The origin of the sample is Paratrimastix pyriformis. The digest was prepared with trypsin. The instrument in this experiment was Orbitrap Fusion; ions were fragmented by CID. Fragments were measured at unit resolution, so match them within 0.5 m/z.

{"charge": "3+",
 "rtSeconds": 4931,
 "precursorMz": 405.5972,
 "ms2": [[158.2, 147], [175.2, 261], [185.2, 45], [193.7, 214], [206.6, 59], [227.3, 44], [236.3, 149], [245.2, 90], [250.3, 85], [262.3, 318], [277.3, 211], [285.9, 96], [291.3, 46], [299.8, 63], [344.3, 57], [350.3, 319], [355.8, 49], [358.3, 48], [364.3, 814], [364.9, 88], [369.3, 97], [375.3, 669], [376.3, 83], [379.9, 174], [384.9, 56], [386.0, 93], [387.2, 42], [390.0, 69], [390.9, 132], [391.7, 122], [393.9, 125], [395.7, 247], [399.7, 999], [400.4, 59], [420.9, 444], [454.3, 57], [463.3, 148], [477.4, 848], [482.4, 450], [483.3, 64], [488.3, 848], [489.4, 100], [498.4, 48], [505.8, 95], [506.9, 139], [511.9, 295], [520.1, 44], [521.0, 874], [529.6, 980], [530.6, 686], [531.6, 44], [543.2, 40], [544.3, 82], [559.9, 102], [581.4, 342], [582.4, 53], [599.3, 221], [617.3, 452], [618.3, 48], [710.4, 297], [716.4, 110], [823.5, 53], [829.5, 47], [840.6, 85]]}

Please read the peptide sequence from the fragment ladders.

Neutral mass 1213.770 Da (precursor m/z 405.5972, 3+).

The y series goes from the C-terminus, and its starting value is water plus a proton (19.018):
y1 175.2: +156.2 = R
y2 262.3: +87.1 = S
y3 375.3: +113.0 = L/I
y4 488.3: +113.0 = L/I
y5 617.3: +129.0 = E
y6 716.4: +99.1 = V
y7 829.5: +113.1 = L/I
From the final y ion to the whole peptide (MH+): 385.3 = R with the terminal +229.16

Spectrum assigned to (+229.16)-RLVELLSR (calc. 1213.771 Da). The mass differences alone cannot distinguish L from I.

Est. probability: 0.99
Identified fragments: 399.7 p-H2O+++ | 521.0 b7++ | 488.3 y4+ | 477.4 b6++ | 364.3 b4++ | 375.3 y3+ | 617.3 y5+ | 482.4 b2-NH3+ | 420.9 b5++ | 581.4 b3-NH3+ | 262.3 y2+ | 511.9 b7-H2O++ | 175.2 y1+ | 599.3 y5-H2O+ | 193.7 b1++ | 158.2 y1-NH3+ | 716.4 y6+ | 489.4 y4+ iso1 | 840.6 b5+ | 250.3 b2++ | 376.3 y3+ iso1 | 483.3 b2-NH3+ iso1 | 299.8 b3++ | 823.5 b5-NH3+ | 582.4 b3-NH3+ iso1 | 618.3 y5+ iso1 | 829.5 y7+